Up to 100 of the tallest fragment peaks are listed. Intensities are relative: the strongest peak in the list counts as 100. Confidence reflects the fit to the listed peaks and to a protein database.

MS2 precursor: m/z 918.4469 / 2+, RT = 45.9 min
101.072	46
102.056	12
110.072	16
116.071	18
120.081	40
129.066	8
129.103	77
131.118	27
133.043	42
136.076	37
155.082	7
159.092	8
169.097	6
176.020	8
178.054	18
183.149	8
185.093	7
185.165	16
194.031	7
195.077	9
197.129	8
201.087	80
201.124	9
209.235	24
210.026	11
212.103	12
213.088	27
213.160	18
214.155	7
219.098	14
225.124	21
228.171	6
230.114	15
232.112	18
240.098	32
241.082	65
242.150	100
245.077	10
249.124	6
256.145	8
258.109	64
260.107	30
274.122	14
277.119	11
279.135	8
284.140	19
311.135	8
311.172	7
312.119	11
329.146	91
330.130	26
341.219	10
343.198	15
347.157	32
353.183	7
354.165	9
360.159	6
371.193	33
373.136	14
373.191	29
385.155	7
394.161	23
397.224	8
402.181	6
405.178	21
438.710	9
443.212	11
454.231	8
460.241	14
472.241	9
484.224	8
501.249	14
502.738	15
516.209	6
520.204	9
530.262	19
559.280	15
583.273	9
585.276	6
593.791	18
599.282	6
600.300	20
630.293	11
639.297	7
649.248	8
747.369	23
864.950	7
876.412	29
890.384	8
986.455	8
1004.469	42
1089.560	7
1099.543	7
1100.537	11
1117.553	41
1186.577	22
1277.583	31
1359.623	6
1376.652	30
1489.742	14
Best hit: KVDEQFEQLC(cam)VLQEA
Estimated probability: 99%
Also possible: n/a
Mods: carbamidomethylation on C10
Molecular formula: C79H126N20O28S
Precursor mass error: +1.2 ppm
Bond coverage: 12 of 14
Neutral mass: 1834.879 Da
Termini: one end was not made by the enzyme
Order taken from the database: K1-V2, E14-A15
Fragment matches:
219.098 y2
347.157 y3
460.241 y4
228.171 b2
343.198 b3
472.241 b4
600.300 b5
747.369 b6
876.412 b7
438.710 b7^2
1004.469 b8
502.738 b8^2
1117.553 b9
559.280 b9^2
1277.583 b10
639.297 b10^2
1376.652 b11
1489.742 b12
201.087 y2-H2O
329.146 y3-H2O
330.130 y3-NH3
443.212 y4-NH3
454.231 b4-H2O
583.273 b5-NH3
986.455 b8-H2O
1099.543 b9-H2O
1100.537 b9-NH3
630.293 b10-H2O^2
1359.623 b11-NH3
1089.560 a9
341.219 internal-VLQ
353.183 internal-EQL-H2O
371.193 internal-EQL
373.136 internal-DEQ
373.191 internal-LC(cam)V
402.181 internal-QLC(cam)
405.178 internal-EQF
501.249 internal-QLC(cam)V
520.204 internal-DEQF
101.072 imm(Q)
102.056 imm(E)
120.081 imm(F)
133.043 imm(C(cam))

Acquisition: The sample was obtained from Macrostomum lignano. Conditions of this sample: strain: DV1; material: tail tissue; extract: deglycosylated. The digesting enzyme was Lys-N. Spectra were recorded on Q Exactive using HCD fragmentation.